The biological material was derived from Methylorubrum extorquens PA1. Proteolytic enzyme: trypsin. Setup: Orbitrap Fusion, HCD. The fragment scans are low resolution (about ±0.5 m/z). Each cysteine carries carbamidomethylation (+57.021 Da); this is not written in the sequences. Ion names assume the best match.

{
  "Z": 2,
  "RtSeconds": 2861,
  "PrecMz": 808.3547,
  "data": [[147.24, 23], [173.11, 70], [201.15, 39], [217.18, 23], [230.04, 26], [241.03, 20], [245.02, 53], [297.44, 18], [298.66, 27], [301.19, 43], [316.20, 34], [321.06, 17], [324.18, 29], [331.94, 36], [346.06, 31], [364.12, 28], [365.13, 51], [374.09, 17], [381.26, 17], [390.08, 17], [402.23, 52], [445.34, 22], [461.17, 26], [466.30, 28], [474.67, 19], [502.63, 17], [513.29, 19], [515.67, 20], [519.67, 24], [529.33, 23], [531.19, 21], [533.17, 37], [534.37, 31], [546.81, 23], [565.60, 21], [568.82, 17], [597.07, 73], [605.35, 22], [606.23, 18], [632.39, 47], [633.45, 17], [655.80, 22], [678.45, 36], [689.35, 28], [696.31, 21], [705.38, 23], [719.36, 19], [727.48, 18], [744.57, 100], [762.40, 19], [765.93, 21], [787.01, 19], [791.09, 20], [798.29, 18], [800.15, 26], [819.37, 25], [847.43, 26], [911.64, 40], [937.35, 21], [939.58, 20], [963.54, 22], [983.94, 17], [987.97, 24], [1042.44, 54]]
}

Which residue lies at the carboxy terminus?
K, that is, lysine.

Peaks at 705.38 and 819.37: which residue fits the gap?
The separation is 113.99, consistent with asparagine (N) at residue mass 114.04.

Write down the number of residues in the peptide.
Residues: 14.

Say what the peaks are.
* 147.24 = y1
* 365.13 = y3
* 466.30 = y4
* 597.07 = y5
* 696.31 = y6
* 911.64 = y8
* 1042.44 = y9
* 201.15 = b2
* 316.20 = b3
* 445.34 = b4
* 705.38 = b6
* 819.37 = b7
* 173.11 = a2

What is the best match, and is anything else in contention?
1. ISDEEMNTVMTAM(ox)K - 98%

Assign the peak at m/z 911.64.
m/z 911.64 represents y8, namely the last 8 residues (NTVMTAMK), charge 1+.